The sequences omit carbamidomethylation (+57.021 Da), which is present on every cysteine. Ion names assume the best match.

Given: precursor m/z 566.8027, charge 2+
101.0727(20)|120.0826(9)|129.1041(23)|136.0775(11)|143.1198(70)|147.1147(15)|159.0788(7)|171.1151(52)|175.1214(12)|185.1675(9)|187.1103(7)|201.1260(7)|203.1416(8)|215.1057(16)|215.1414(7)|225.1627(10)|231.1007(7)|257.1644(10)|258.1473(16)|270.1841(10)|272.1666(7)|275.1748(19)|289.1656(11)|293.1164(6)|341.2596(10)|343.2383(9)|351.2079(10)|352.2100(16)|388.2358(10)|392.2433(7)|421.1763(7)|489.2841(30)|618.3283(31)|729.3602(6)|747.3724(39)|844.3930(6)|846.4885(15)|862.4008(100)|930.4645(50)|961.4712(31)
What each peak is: 930.4645 is b9, 341.2596 is b3, 203.1416 is y2
Match: KVIDTNGSDLA
Certainty: 0.60
Close rivals: nothing close

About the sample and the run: Digestion was done with trypsin. The instrument in this experiment was Q Exactive HF-X; ions were fragmented by HCD.